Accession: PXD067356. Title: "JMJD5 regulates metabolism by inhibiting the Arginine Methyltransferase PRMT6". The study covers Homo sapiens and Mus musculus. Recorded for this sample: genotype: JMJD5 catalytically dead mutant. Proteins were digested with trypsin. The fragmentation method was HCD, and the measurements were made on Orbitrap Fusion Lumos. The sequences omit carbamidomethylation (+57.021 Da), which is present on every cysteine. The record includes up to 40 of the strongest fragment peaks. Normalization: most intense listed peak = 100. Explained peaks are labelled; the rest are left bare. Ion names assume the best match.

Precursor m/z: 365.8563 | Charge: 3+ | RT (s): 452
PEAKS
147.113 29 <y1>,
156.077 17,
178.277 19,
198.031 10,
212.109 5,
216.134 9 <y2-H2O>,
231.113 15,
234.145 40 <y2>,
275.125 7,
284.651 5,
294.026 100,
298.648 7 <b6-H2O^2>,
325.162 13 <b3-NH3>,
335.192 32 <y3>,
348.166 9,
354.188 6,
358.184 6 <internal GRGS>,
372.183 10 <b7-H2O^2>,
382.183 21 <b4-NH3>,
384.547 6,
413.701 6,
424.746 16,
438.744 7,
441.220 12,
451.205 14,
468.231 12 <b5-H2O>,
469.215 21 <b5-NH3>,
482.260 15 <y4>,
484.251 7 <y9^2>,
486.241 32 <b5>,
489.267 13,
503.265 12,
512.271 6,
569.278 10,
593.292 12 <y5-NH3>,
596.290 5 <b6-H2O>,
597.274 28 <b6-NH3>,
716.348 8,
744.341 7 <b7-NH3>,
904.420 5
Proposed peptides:
1) QGRGSQFTSK | confident, 99%
Chemical formula: C45H74N16O16 | Mass error: +0.2 ppm | Matched intensity: 50% | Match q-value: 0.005 | Observed mass: 1094.547 Da | Residues the ladder does not order: G2-S5